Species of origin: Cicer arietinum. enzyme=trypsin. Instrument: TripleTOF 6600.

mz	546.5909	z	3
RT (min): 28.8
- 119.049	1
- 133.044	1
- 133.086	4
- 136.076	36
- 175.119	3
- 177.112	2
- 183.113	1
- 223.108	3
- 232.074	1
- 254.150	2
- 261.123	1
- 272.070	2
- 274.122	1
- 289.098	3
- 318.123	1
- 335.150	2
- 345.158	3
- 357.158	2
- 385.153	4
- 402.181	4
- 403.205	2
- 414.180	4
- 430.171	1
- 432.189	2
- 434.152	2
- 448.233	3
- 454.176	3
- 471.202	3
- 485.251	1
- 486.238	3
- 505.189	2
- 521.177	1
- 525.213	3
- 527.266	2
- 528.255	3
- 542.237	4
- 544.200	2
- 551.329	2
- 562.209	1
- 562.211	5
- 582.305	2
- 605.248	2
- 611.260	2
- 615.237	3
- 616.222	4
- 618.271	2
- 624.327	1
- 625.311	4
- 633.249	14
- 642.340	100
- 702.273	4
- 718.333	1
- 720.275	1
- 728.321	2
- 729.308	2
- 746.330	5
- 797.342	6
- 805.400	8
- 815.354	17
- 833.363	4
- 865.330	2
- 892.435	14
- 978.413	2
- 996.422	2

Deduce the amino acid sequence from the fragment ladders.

The precursor ion (m/z 546.5909, charge 3+) has a neutral mass of 1636.751 Da.

Beginning at water plus a proton (19.018), read the y ions from the C-terminus:
y1 175.119: +156.101 = R
y2 335.150: +160.031 = C(+57.02)
y3 448.233: +113.083 = L/I
y5 642.340: +194.107 = possibly P + P
y6 805.400: +163.060 = Y
y7 892.435: +87.035 = S
Delta mass, final y ion to intact peptide (MH+): 745.32 = residues left unassigned

b series from the N-terminal end, starting value H+ (1.007):
b2 289.098: +288.091 = possibly C(+57.02) + Q (order not shown)
b3 402.181: +113.083 = L/I
b4 562.211: +160.030 = C(+57.02)
b5 633.249: +71.038 = A
b6 746.330: +113.081 = L/I
b7 833.363: +87.033 = S
b8 996.422: +163.059 = Y

What the steps support is [288.091 Da]LC[Carbamidomethyl]ALSY[194.107 Da]LC[Carbamidomethyl]R; they leave the rest open. Each L may be isoleucine.

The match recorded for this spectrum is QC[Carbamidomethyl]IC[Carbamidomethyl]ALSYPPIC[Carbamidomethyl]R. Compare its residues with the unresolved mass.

QC[Carbamidomethyl] weighs 288.089, for the gap of 288.091.
PP weighs 194.106, for the gap of 194.107.
Calculated mass 1636.752 Da; observed 1636.751 Da.

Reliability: 99%
Matched peaks: [(133.044, "C(cam) immonium"), (136.076, "Y immonium"), (175.119, "y1"), (232.074, "internal C[Carbamidomethyl]A"), (261.123, "internal YP"), (272.070, "b2-NH3"), (274.122, "internal C[Carbamidomethyl]I"), (289.098, "b2"), (318.123, "y2-NH3"), (335.150, "y2"), (345.158, "internal IC[Carbamidomethyl]A"), (385.153, "b3-NH3"), (402.181, "b3"), (403.205, "y6++"), (432.189, "internal C[Carbamidomethyl]ALS"), (434.152, "internal C[Carbamidomethyl]IC[Carbamidomethyl]"), (448.233, "y3"), (505.189, "internal C[Carbamidomethyl]IC[Carbamidomethyl]A"), (528.255, "y4-NH3"), (544.200, "b4-H2O"), (562.211, "b4"), (615.237, "b5-H2O"), (616.222, "b5-NH3"), (625.311, "y5-NH3"), (633.249, "b5"), (642.340, "y5"), (718.333, "a6"), (728.321, "b6-H2O"), (729.308, "b6-NH3"), (746.330, "b6"), (805.400, "y6"), (815.354, "b7-H2O"), (833.363, "b7"), (892.435, "y7"), (978.413, "b8-H2O"), (996.422, "b8")]